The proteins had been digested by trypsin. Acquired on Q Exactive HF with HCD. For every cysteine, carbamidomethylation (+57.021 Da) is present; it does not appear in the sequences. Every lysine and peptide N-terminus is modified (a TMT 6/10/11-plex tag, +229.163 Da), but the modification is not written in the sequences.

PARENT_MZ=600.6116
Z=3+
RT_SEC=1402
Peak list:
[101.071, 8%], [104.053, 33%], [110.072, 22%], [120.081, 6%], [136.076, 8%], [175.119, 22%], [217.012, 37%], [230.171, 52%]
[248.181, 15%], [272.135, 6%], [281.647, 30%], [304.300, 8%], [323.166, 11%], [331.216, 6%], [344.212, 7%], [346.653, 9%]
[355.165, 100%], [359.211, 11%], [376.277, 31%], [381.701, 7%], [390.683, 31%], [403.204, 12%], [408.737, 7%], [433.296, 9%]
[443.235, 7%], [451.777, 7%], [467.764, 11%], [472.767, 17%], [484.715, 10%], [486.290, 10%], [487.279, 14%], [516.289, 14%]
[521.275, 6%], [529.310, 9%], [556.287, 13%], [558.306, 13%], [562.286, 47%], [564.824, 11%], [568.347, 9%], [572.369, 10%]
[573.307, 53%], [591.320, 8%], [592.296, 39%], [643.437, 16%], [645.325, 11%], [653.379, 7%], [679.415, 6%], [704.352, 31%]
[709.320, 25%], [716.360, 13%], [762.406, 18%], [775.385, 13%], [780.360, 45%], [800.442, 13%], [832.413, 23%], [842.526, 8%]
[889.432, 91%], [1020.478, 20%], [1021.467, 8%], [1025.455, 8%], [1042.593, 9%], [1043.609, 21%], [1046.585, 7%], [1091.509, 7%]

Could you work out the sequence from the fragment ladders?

At charge 3+, a precursor m/z of 600.6116 gives a neutral mass of 1798.813 Da.

The y ladder begins at 19.018 (water plus a proton) and is read from the C-terminus:
y1 175.119: +156.101 = R
y3 403.204: +228.085 = a gap that fits M + P, or N + N (order open)
y4 516.289: +113.085 = L/I
y5 573.307: +57.018 = G
y6 704.352: +131.045 = M
y7 775.385: +71.033 = A
y8 832.413: +57.028 = G
y9 889.432: +57.019 = G
y10 1020.478: +131.046 = M
y11 1091.509: +71.031 = A
Step from the final y ion to the whole peptide (MH+): 708.31 = a gap, not read here

We read the b series from the N-terminus, starting from a proton (1.007):
b ion 562.286: +561.279 = a gap, not read here
b ion 709.320: +147.034 = M(+15.99)
b ion 780.360: +71.040 = A

Together the steps give <gap 561.279>M[Oxidation]AMGGAMGL<gap 228.085>R, with each open stretch written as its mass. L = Leu or Ile.

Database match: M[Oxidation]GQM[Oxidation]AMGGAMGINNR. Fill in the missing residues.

561.279 Da is [TMT6plex]-M[Oxidation]GQ, whose residues add up to 561.278.
228.085 Da is NN, whose residues add up to 228.086.
Whole peptide: calculated 1798.815 Da, measured 1798.813.

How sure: 99%
Ions assigned:
101.07,Q immonium
104.05,M immonium
175.12,y1
230.17,cleaved tag
272.14,y2-NH3
403.20,y3
516.29,y4
556.29,y5-NH3
562.29,b3
573.31,y5
645.33,b4-CH4SO
704.35,y6
709.32,b4
716.36,b5-CH4SO
775.39,y7
780.36,b5
832.41,y8
889.43,y9
1020.48,y10
1091.51,y11